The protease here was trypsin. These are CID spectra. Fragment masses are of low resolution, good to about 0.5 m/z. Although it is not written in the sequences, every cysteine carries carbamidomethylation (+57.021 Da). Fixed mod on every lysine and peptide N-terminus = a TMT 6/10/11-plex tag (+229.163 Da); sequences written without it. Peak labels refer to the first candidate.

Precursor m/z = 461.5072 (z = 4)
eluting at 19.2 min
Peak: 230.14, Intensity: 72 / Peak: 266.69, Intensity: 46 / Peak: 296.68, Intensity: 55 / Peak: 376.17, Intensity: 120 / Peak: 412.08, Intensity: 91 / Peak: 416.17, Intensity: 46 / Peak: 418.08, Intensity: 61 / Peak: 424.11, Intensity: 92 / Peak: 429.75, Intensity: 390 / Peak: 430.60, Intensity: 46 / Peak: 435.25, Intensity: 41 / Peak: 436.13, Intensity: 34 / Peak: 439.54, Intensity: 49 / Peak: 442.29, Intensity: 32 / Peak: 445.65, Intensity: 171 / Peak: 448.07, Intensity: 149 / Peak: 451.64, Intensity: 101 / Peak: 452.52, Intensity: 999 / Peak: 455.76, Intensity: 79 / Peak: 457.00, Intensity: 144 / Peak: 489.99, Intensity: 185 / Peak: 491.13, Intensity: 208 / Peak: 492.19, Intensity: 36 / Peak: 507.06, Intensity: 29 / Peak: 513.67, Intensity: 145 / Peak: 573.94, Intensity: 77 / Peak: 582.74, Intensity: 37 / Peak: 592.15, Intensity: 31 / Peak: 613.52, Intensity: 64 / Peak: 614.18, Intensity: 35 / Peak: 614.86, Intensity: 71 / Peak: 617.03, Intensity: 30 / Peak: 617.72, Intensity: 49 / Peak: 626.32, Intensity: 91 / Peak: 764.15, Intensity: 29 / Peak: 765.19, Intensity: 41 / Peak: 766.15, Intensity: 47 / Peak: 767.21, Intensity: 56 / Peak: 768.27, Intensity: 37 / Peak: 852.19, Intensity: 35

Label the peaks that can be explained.
| m/z | ion |
|---|---|
| 376.17 | y1 |
| 491.13 | y2 |
| 592.15 | y3 |
| 766.15 | y5 |
| 424.11 | y9^3 |
| 582.74 | b9^2 |
| 451.64 | b11^3 |
| 489.99 | b12^3 or y11-H2O^3 |
| 626.32 | b10^2 or y9-H2O^2 |
| 457.00 | prec-H2O^4 |
| 492.19 | y2 iso1 |

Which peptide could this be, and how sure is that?
GATDHRLPSSTDK, 0.99